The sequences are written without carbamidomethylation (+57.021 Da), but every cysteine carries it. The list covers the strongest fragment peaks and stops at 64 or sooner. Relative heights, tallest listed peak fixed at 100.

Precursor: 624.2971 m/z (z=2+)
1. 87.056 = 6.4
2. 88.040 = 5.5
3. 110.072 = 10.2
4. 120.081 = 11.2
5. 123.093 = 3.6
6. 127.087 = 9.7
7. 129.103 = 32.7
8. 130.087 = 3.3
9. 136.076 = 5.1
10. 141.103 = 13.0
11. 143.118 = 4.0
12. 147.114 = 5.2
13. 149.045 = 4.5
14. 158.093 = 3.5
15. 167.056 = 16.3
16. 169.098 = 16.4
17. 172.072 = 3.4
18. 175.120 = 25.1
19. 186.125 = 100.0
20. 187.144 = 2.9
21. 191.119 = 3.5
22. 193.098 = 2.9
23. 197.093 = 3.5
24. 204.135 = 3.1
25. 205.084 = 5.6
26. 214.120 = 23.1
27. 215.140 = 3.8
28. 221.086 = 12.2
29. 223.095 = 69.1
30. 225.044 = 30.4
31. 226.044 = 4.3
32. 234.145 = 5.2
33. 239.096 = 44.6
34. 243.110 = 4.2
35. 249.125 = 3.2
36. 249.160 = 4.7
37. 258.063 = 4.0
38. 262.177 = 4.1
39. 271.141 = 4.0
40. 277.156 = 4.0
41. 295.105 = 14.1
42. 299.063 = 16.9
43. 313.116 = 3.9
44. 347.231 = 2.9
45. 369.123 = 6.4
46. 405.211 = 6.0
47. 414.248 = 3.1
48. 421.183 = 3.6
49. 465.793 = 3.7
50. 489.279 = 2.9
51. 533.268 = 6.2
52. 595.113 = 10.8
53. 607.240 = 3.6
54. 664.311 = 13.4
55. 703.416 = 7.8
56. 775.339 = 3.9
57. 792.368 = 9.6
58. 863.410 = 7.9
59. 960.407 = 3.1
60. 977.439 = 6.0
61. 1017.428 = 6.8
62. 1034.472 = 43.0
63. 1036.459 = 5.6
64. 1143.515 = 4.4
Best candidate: NVGNAQMQTER (99%)
Elemental formula: C48H82N18O19S; Theoretical neutral mass: 1246.5724 Da; Precursor error: +5.8 ppm; Order not fixed by the main ion series: N1-V2, T9-E10
Labelled peaks:
y1	175.120
y3	405.211
y4	533.268
y5	664.311
y6	792.368
y7	863.410
y9	1034.472
b2	214.120
b3	271.141
y1-NH3	158.093
y6-NH3	775.339
b2-NH3	197.093
a1	87.056
a2	186.125
int(GNA)	243.110

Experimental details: The study covers Candidatus Kuenenia stuttgartensis and Candidatus Brocadia sapporoensis. Bead-beating lysis, TCA precipitation, reduction/alkylation, trypsin digestion, HLB desalting, optional ZIC glycopeptide enrichment or in-gel digestion; nanoLC C18 on Q Exactive Plus, DDA top10 (MS2 17K or 140K resolution). Recorded for this sample: material: enrichment culture biomass. The enzyme used for digestion was trypsin. The method of fragmentation was HCD.